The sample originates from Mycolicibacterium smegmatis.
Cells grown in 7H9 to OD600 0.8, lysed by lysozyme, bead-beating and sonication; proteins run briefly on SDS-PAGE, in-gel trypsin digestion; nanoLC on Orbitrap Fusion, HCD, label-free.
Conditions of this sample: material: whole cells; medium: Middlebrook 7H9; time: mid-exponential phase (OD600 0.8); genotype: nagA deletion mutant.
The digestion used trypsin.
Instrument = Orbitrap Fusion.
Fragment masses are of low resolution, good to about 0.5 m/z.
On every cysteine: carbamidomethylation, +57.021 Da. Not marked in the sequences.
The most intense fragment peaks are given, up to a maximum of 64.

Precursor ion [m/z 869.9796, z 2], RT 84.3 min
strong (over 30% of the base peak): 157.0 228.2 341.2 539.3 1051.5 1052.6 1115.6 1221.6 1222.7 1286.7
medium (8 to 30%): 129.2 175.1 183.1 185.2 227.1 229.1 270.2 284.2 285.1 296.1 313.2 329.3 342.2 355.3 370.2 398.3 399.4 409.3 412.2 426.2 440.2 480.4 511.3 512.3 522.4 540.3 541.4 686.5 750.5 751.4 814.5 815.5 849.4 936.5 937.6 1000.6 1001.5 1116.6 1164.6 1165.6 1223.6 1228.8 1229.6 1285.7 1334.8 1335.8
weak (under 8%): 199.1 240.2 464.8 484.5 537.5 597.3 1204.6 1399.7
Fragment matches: 175.1 = y1, 329.3 = y3, 539.3 = y5, 686.5 = y6, 814.5 = y7, 1000.6 = y9, 1115.6 = y10, 1285.7 = y12, 157.0 = b2, 228.2 = b3, 341.2 = b4, 511.3 = b6, 522.4 = y5-NH3, 129.2 = a2, 313.2 = a4, 540.3 = y5 iso1, 1001.5 = y9 iso1, 1116.6 = y10 iso1
Proposed peptides: {"GVALLGIDSVQM(+15.99)PIGPR": "high, 99%"}
Mass error: -0.1 ppm; From protein: Alcohol dehydrogenase (MSMEG_2079, A0QU52); Location: 264-280; Measured neutral mass: 1737.945 Da; Order not fixed by the main ion series: G1-V2, S9-V10, P13-I14, G15-P16